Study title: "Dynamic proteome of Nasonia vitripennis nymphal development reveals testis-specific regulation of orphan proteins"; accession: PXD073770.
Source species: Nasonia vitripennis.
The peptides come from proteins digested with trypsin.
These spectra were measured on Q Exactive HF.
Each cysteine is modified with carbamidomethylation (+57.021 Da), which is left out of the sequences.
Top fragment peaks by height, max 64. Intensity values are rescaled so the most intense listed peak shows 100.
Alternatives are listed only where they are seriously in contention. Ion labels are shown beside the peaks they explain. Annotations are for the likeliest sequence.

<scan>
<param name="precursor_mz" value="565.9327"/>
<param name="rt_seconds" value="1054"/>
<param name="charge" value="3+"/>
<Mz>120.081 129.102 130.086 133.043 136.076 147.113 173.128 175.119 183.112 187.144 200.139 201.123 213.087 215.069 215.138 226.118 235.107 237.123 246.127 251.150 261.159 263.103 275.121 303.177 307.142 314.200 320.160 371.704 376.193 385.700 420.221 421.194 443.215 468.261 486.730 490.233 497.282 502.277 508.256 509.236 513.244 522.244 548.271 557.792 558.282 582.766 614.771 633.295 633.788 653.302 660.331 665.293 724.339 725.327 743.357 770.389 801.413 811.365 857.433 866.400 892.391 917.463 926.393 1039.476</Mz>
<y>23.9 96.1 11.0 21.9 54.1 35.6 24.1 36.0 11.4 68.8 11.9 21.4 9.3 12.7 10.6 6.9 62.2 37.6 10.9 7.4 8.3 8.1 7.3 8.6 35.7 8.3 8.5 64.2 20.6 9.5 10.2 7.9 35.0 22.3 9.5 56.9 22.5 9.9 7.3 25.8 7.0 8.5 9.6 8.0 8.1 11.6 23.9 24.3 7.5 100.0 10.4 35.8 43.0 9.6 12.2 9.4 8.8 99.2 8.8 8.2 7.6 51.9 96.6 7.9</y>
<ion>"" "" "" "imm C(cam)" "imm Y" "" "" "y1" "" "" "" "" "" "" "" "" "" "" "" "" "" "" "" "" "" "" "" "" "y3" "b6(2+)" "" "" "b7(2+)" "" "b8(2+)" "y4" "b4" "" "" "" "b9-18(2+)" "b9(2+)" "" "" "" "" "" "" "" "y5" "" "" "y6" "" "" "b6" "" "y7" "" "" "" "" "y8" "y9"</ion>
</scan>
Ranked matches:
- RKPDCLDSAYNNSR	0.99
PTMs: only the fixed ones
Calculated mass: 1694.7795 Da
Precursor mass error: -1.9 ppm
Bond coverage: 9 of 13
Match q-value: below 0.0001
Precursor neutral mass: 1694.776 Da
Order not shown by the fragments: R1-D4, N12-S13